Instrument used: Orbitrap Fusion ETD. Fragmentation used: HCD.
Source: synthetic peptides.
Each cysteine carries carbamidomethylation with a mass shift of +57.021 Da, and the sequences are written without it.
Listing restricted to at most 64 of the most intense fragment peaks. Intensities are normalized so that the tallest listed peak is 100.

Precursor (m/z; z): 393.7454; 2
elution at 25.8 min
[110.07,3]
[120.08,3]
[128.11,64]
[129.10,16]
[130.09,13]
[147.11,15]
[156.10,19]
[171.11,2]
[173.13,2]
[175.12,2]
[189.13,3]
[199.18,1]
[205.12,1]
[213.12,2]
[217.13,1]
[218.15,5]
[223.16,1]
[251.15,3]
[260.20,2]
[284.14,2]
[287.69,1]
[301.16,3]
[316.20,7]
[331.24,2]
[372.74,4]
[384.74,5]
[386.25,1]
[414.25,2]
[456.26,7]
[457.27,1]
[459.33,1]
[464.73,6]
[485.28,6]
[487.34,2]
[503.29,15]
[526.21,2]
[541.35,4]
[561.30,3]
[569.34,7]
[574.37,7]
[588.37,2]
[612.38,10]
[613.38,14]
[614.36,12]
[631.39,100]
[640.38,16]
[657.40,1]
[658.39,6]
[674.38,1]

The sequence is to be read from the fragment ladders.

Charge 2+ and m/z 393.7454 put the neutral mass of the precursor at 785.476 Da.

The y-ion series, read from the C-terminus, with a start of 19.018 (water plus a proton):
y1 147.11: +128.09 = K
y2 218.15: +71.04 = A
y3 331.24: +113.09 = L/I
y4 487.34: +156.10 = R
y5 574.37: +87.03 = S
y6 631.39: +57.02 = G
Last y ion to MH+: 155.09 = L/I with the terminal +42.01

Series: b; read from: N-terminus; start: a proton (1.007):
b1 156.10: +155.09 = L/I with the terminal +42.01
b2 213.12: +57.02 = G
b4 456.26: +243.14 = a gap that may be D + K, or R + S (this step gives no order)
b5 569.34: +113.08 = L/I
b6 640.38: +71.04 = A
Gap from the last b ion to MH+ - H2O: 128.09 = K

The peptide that matches is [+42.0106]-LGSRLAK, with a calculated mass of 785.476 Da. Note that the steps do not separate L from I.

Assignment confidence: 85%
Fragment assignments:
y1: 147.11
y2: 218.15
y3: 331.24
y4: 487.34
y5: 574.37
y5(2+): 287.69
y6: 631.39
y6(2+): 316.20
b1: 156.10
b2: 213.12
b4: 456.26
b5: 569.34
b6: 640.38
y1-H2O: 129.10
y1-NH3: 130.09
y6-H2O: 613.38
y6-NH3: 614.36
a1: 128.11
a5: 541.35
a6: 612.38
precursor-H2O(2+): 384.74
GSR internal: 301.16
GSRL internal: 414.25